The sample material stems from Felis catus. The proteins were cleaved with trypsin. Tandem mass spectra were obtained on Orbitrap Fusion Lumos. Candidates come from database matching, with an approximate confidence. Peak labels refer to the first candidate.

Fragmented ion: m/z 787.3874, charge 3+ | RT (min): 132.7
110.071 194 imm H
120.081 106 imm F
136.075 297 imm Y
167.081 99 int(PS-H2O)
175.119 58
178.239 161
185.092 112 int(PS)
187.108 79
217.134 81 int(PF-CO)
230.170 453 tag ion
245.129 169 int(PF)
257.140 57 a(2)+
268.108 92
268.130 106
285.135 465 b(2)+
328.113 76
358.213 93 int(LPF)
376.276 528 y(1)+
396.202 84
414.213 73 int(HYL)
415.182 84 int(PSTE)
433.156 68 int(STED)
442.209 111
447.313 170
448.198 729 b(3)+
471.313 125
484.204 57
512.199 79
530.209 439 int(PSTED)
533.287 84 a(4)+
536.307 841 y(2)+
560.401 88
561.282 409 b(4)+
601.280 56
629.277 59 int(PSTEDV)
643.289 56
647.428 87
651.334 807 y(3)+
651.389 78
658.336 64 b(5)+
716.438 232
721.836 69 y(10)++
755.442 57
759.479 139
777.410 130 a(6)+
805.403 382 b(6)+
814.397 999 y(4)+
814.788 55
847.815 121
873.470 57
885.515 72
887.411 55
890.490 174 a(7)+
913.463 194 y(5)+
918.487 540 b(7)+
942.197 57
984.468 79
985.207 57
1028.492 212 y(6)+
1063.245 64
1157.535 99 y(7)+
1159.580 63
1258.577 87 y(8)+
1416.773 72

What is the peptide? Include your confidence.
{"FHYLPFLPSTEDVYDC[Carbamidomethyl]K[TMT6plex]": 0.99}

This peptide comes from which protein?
MHC class II antigen alpha chain (Feca-DRA, C6ZK73), residues 173 to 189 (other genes whose proteins hold it: 1).

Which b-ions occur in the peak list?
b2, b3, b4, b5, b6 and b7.

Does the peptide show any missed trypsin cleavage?
None present.

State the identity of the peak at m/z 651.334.
m/z 651.334 is labelled y(3)+, which refers to the last 3 residues (DCK), charge 1+.